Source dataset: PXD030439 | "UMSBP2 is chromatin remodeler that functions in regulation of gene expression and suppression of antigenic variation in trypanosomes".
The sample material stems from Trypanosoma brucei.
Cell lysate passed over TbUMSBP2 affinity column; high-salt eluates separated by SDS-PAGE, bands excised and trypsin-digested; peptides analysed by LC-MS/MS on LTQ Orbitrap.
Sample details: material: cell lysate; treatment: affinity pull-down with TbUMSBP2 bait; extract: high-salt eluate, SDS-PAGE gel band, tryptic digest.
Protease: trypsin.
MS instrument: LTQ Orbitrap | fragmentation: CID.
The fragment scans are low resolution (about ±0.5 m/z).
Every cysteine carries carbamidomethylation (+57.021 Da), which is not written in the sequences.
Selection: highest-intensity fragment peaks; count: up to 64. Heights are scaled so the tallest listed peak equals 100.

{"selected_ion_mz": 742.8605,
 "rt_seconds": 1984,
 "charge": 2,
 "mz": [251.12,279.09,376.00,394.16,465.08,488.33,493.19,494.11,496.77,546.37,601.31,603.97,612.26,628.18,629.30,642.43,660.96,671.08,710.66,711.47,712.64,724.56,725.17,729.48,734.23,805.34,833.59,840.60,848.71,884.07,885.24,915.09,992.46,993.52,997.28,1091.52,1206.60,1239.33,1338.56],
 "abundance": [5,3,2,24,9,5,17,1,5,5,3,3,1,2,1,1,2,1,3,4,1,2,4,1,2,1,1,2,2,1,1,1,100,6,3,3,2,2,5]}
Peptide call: DYDVPFM(+15.99)INQVK
P(correct): 99%
PTMs: oxidation on M7
Formula: C67H101N15O21S
Monoisotopic mass: 1483.7017 Da
Mass error: +3.2 ppm
Intensity explained: 84%
Cleavages seen: 6 of 11
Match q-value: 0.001
From protein: Thimet oligopeptidase A, putative (Tb07.8P12.250, Q57U35)
Location: 331-342
Observed mass: 1483.706 Da
Order not shown by the fragments: D1-Y2, P5-M7, N9-V11
Fragment assignments: 992.46 [y8]; 394.16 [b3]; 493.19 [b4]; 465.08 [a4]; 993.52 [y8 iso1]; 546.37 [y9++]; 251.12 [a2]; 496.77 [y8++]; 1338.56 [b11]; 488.33 [y4]; 1091.52 [y9]; 997.28 [b8]; 603.97 [y10++]; 601.31 [y5]; 279.09 [b2]; 1206.60 [y10]; 494.11 [b4 iso1]